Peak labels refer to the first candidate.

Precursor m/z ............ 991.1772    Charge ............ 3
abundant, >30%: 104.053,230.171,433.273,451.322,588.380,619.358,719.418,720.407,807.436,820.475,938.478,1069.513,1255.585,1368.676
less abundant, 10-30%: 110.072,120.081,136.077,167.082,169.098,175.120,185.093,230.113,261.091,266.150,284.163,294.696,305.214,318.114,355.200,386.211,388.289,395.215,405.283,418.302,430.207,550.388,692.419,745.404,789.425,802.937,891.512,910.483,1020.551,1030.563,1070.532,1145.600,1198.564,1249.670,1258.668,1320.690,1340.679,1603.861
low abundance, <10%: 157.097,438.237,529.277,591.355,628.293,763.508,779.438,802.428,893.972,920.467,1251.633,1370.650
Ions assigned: y1 +K[+304.2071] at 451.322 | y2 +H at 588.380 | y2^2+ at 294.696 | y3 +M at 719.418 | y4 +T at 820.475 | y5 +A at 891.512 | y6 +E at 1020.551 | y8 +TQ at 1249.670 | y9 +A at 1320.690 | y12 +PSV at 1603.861 | y12^2+ at 802.428 | b1 +[+304.2071]-Q at 433.273 | b2 +W at 619.358 | b3 +T at 720.407 | b4 +S at 807.436 | b5 +M at 938.478 | b6 +M at 1069.513 | b7 +E at 1198.564 | b8 +G at 1255.585 | b9 +L at 1368.676 | y11-NH3^2+ at 745.404 | b4-H2O at 789.425 | b5-H2O at 920.467 | a1 at 405.283 | a2 at 591.355 | a3 at 692.419 | a4 at 779.438 | a5 at 910.483 | a9 at 1340.679 | int. PS-CO at 157.097 | int. PS-H2O at 167.082 | int. PS at 185.093 | int. TQ at 230.113 | int. ME at 261.091 | int. PSV-H2O at 266.150 | int. PSV at 284.163 | int. MEG at 318.114 | int. GLPS at 355.200 | imm. M at 104.053 | imm. H at 110.072 | tag ion at 305.214 | y12^2+ isotope at 802.937
Peptide: [+304.2071]-QWTSMMEGLPSVATQEATMHK[+304.2071]
Match confidence: 99%
Lower-ranked matches: none
PTMs: a TMTpro tag on the N-terminus and a TMTpro tag on K21; Molecular formula: C116[13C]14H209N29[15N]4O39S3; Precursor mass error: +6.7 ppm; Intensity explained: 80%; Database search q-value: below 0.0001; Taxon: Mus musculus; Neutral mass: 2970.510 Da

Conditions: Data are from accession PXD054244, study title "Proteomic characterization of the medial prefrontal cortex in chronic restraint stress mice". Material from Mus musculus was analysed. Sample conditions: material: medial prefrontal cortex. The digest was prepared with trypsin. Tandem mass spectra were obtained on Orbitrap Fusion Lumos.